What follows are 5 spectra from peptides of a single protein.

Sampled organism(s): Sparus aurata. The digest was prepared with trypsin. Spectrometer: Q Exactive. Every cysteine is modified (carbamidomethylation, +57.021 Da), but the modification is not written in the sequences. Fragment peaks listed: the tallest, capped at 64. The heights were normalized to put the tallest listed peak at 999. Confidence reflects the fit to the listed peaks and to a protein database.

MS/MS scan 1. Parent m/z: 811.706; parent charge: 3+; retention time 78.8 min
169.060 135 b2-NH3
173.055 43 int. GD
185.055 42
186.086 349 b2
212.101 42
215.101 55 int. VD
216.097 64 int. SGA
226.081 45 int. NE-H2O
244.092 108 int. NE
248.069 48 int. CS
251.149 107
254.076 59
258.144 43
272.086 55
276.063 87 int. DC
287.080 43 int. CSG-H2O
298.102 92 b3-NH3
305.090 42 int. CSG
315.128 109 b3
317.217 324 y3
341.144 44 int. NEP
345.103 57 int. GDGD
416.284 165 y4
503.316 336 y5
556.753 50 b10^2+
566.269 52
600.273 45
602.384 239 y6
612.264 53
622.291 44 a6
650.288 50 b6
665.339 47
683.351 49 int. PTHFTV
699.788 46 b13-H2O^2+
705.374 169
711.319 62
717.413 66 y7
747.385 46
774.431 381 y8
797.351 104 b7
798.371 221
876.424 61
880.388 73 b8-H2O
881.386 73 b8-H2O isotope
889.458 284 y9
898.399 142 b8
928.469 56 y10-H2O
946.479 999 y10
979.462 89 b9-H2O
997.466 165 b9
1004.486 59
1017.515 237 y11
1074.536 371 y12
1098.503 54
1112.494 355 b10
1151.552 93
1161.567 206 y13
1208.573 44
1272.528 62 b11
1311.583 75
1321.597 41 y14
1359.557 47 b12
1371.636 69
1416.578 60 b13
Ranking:
  ANEPTHFTVDCSGAGDGDVSVGIK, 99%

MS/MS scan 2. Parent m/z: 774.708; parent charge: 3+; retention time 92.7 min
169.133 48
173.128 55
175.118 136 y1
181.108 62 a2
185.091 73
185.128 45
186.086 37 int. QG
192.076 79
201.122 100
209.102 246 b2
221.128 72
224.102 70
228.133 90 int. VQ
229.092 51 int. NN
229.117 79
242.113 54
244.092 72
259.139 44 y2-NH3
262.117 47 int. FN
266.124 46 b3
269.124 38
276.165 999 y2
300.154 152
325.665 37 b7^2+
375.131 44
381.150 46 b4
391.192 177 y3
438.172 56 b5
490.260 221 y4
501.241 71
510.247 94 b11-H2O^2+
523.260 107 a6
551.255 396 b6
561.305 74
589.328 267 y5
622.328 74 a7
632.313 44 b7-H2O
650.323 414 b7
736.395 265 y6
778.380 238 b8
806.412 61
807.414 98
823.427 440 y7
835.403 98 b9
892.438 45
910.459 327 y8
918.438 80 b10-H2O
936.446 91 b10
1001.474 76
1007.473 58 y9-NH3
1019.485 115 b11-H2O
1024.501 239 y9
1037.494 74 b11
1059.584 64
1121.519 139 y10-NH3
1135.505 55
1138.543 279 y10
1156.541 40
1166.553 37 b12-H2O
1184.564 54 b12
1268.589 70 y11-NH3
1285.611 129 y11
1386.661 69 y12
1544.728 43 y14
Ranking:
  AHGDGLVQGTTFNNSSFVVDTR, 99%

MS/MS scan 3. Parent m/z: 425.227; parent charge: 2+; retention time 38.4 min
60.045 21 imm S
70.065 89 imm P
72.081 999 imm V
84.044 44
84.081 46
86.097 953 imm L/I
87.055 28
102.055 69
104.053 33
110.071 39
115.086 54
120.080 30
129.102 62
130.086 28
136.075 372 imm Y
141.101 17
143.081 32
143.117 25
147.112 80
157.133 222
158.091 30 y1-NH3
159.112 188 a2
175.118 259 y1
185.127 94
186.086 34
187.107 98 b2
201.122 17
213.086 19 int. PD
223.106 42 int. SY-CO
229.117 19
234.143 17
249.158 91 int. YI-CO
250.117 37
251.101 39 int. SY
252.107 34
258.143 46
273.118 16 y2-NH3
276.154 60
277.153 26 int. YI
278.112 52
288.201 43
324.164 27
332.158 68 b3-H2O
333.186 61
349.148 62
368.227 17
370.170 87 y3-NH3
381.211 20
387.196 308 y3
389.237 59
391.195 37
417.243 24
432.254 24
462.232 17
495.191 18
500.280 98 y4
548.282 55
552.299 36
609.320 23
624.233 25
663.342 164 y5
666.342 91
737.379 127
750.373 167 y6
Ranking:
  VSYIPDR, 99%
Likely co-fragmented peptide: LANYLEK, 2+, precursor 425.74. Ions: 147.112 y1, 185.127 b2, 276.154 y2, 389.237 y3, 462.232 b4, 552.299 y4, 666.342 y5, 737.379 y6

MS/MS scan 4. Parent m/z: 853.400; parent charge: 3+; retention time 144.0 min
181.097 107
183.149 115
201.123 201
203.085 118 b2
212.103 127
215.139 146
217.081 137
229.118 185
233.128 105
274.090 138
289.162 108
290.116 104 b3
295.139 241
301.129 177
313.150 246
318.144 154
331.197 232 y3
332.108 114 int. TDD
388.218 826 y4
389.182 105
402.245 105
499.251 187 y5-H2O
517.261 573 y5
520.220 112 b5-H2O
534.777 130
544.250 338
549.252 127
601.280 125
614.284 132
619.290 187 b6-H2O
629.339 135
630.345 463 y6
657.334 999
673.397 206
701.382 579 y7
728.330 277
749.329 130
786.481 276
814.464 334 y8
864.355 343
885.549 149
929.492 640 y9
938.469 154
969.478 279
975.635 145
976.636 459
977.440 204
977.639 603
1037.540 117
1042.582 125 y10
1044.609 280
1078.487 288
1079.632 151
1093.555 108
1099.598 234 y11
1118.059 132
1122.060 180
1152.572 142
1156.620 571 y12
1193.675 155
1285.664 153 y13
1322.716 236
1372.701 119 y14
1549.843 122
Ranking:
  MASFTVFTDDASEGGLDLAIEGPSK, 99%
Likely co-fragmented peptide: HYTAAIPTNVVGPYDNFNIENGHVLSALINR, 4+, precursor 853.19. Ions: 289.162 y2, 301.129 b2, 402.245 y3, 544.250 b5, 657.334 b6, 673.397 y6, 786.481 y7, 885.549 y8, 969.478 b9, 1079.632 y10, 1193.675 y11, 1322.716 y12, 1549.843 y14

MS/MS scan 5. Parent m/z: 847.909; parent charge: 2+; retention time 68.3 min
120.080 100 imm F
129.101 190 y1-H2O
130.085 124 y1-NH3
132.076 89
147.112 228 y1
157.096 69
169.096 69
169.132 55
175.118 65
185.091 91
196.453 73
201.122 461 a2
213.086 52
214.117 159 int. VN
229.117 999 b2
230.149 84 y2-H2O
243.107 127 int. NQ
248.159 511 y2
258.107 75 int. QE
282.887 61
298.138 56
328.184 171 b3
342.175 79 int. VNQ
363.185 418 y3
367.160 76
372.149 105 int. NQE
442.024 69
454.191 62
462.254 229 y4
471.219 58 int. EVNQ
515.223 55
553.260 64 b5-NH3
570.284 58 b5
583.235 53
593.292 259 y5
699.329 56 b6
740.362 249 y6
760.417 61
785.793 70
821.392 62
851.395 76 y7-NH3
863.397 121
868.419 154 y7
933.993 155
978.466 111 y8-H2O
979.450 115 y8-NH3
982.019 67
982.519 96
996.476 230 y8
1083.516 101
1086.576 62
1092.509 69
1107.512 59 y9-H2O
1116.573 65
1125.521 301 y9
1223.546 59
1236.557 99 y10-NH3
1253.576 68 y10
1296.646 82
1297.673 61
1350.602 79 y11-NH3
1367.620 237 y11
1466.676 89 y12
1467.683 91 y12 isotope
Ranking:
  VEVNQEQQFMVDTK, 99%

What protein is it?
Filamin B (FLNB, A0A671XTP3).